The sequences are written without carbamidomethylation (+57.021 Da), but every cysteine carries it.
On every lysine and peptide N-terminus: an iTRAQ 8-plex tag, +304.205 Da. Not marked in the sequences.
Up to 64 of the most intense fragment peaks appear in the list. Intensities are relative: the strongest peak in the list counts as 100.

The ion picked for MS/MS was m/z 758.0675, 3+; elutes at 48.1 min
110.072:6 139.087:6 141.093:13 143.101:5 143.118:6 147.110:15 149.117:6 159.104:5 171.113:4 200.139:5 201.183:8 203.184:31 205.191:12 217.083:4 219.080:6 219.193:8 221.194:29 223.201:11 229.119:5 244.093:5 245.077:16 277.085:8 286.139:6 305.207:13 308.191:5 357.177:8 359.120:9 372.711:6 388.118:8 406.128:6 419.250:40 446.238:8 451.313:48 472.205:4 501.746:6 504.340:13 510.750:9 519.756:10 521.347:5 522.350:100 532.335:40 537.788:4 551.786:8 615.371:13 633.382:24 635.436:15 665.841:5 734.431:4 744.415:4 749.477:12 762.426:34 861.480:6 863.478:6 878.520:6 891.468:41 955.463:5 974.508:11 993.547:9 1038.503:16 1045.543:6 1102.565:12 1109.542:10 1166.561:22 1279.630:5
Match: NLTEEM(ox)AGLDENIAK [0.99]
Calculated monoisotopic mass: 2271.1878 Da | Matched intensity: 70% | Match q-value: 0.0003 | Precursor neutral mass: 2271.181 Da
Labelled peaks:
110.072 6 none
139.087 6 none
141.093 13 none
143.101 5 none
143.118 6 int. GL-CO
147.110 15 none
149.117 6 none
159.104 5 none
171.113 4 int. GL
200.139 5 none
201.183 8 none
203.184 31 none
205.191 12 none
217.083 4 int. DE-CO
219.080 6 int. M(ox)A
219.193 8 none
221.194 29 none
223.201 11 none
229.119 5 int. LD
244.093 5 int. EN
245.077 16 int. DE
277.085 8 int. EM(ox)
286.139 6 int. GLD
305.207 13 none
308.191 5 none
357.177 8 int. ENI
359.120 9 int. DEN
372.711 6 none
388.118 8 int. EEM(ox)-H2O
406.128 6 int. EEM(ox)
419.250 40 b1
446.238 8 none
451.313 48 y1
472.205 4 int. LDEN
501.746 6 none
504.340 13 a2
510.750 9 none
519.756 10 none
521.347 5 none
522.350 100 y2
532.335 40 b2
537.788 4 none
551.786 8 none
615.371 13 b3-H2O
633.382 24 b3
635.436 15 y3
665.841 5 none
734.431 4 a4
744.415 4 b4-H2O
749.477 12 y4
762.426 34 b4
861.480 6 none
863.478 6 a5
878.520 6 y5
891.468 41 b5
955.463 5 none
974.508 11 b6-CH4SO
993.547 9 y6
1038.503 16 b6
1045.543 6 b7-CH4SO
1102.565 12 b8-CH4SO
1109.542 10 b7
1166.561 22 b8
1279.630 5 none

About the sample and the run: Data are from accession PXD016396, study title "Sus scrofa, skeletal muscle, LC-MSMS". The sample was taken from Sus scrofa domesticus. Experimental condition: run type: fraction series; strain: Duroc x Landrace x Large White crossbred; material: longissimus dorsi skeletal muscle; multiplexed diets: control (1.31% lysine), lysine deficiency (0.83% lysine), lysine rescue, pooled reference; fraction: 8. Peptides were produced with trypsin as the protease. Spectra were recorded on Orbitrap Fusion using HCD fragmentation.